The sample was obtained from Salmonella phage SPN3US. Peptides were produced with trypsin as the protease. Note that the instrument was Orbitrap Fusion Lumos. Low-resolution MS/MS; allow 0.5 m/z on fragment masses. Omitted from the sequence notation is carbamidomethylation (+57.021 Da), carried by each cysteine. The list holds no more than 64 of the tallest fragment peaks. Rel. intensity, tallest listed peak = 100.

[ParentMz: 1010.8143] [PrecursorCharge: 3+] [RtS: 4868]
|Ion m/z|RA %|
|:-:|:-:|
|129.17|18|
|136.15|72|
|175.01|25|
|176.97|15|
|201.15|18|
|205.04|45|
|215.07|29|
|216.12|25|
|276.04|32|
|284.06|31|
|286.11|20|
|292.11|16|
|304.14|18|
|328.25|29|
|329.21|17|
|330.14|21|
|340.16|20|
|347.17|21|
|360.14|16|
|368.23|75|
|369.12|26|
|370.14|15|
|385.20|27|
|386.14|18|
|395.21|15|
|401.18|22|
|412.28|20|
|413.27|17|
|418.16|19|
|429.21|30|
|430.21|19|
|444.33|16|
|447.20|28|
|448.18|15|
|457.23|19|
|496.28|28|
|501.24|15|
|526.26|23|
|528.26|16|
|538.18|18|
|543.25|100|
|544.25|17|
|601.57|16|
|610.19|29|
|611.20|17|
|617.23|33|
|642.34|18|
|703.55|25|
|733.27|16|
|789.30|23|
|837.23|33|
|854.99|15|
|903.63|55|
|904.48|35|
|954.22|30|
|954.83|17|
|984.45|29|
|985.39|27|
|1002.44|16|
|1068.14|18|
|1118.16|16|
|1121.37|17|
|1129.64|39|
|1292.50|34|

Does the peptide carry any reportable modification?
Modified: yes (oxidation on M1).

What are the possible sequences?
M(ox)GYQSTLVDITPSTDGLNHFNIYSQGR
Match confidence: confident, 99%

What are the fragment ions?
  175.01 y1
  360.14 y3
  447.20 y4
  610.19 y5
  837.23 y7
  984.45 y8
  1121.37 y9
  703.55 y12(2+)
  854.99 y15(2+)
  903.63 y16(2+)
  954.22 y17(2+)
  1068.14 y19(2+)
  205.04 b2
  368.23 b3
  496.28 b4
  1292.50 b23(2+)
  429.21 y4-H2O
  176.97 a2
  340.16 a3
  136.15 imm(Y)
  369.12 b3 13C

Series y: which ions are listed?
y1, y3, y4, y5, y7, y8, y9, y12, y15, y16, y17 and y19.

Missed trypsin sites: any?
It has none.